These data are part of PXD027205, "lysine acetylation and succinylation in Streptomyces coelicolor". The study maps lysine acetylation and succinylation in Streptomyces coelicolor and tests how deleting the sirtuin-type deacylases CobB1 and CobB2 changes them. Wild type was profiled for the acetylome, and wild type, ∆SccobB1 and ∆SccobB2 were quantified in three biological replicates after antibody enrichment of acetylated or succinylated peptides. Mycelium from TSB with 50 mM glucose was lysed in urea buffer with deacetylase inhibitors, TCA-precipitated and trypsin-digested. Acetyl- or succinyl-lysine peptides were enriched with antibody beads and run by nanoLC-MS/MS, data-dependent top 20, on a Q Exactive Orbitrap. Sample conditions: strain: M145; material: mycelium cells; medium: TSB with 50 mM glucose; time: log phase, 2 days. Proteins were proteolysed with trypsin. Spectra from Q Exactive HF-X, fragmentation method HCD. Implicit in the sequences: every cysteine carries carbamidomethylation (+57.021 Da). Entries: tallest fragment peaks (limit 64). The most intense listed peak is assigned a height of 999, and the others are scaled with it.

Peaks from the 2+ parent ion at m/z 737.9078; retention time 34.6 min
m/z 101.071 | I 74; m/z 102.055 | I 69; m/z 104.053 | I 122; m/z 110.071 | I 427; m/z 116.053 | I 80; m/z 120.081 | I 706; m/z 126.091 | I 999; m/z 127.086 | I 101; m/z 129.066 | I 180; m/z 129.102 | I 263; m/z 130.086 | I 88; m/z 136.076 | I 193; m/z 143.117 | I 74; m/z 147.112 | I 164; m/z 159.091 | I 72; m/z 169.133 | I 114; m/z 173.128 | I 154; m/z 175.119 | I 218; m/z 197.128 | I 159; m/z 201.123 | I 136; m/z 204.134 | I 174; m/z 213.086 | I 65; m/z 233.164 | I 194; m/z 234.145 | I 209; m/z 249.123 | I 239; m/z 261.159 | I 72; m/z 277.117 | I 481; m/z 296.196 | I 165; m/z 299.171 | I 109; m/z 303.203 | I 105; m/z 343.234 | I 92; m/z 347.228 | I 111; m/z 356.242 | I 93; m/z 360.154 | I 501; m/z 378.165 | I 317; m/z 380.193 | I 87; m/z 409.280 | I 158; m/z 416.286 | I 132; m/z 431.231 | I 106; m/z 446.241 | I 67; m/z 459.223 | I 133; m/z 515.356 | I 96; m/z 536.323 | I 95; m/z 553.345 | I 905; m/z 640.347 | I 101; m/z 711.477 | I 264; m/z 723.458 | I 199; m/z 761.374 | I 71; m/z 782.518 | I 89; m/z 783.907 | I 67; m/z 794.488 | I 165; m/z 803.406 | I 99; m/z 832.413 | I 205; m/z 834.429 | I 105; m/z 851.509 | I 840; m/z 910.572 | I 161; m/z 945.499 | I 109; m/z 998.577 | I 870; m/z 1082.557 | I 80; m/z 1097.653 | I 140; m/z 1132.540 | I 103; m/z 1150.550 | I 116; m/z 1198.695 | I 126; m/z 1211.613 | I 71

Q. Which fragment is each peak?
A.
175.119  y1
553.345  y5
794.488  y7
851.509  y8
998.577  y9
1097.653  y10
1198.695  y11
277.117  b2
378.165  b3
536.323  y5-NH3
360.154  b3-H2O
459.223  b4-H2O
249.123  a2
101.071  internal GA-CO
129.066  internal GA
173.128  internal TV-CO
201.123  internal TV
299.171  internal GAK(ac)
446.241  internal FGAK(ac)
102.055  Imm-E
120.081  Imm-F
126.091  Imm-K(ac)-NH3
143.117  Imm-K(ac)

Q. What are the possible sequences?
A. FETVFGAK(ac)PPALR
Match probability: 99%

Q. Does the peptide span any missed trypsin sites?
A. None.

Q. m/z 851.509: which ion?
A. m/z 851.509 is due to y8, that is, the last 8 residues (GAKPPALR), charge 1+.

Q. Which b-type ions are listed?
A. b2 and b3.

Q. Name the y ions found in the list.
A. y1, y5, y7, y8, y9, y10 and y11.